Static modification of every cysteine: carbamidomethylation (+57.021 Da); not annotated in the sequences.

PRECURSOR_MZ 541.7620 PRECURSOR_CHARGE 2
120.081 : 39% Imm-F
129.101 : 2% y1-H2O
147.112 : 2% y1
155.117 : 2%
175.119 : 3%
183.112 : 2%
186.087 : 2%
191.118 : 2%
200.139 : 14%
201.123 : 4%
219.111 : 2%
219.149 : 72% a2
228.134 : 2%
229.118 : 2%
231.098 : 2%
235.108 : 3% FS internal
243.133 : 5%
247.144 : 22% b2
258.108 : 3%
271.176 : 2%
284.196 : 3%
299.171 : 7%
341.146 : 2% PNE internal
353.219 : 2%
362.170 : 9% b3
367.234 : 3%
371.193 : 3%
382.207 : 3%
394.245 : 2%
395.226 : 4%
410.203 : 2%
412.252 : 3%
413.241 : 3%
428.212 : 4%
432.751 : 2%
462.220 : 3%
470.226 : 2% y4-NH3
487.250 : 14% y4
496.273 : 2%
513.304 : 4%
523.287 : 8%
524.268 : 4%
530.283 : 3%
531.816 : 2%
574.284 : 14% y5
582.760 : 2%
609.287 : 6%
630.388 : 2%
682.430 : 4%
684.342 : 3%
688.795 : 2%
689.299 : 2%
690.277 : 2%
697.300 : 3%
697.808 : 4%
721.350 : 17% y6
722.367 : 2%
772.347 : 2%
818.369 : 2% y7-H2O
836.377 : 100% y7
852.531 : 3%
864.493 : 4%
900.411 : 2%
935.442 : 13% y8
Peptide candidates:
1) FVDFSPNEK - very strong
Modified residues: none
Molecular formula: C50H71N11O16
Protein: Eukaryotic translation initiation factor 3 subunit B (SPAC25G10.08, Q10425)
Taxon: Schizosaccharomyces pombe
Observed mass: 1081.509 Da
Residues whose order the peaks leave open: P6-E8

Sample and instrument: The sample comes from Schizosaccharomyces pombe. Sample conditions: strain: h- cwf28-TAP::KanMX4; genotype: Cwf28 C-terminally TAP-tagged; material: tandem affinity purification eluate from cells; treatment: bait: Cwf28-TAP; medium: YE + 5S, 32 °C; extract: tandem affinity purification, tryptic digest. Proteins were subjected to digestion with trypsin. The instrument was LTQ Orbitrap Elite, and the fragmentation method was HCD.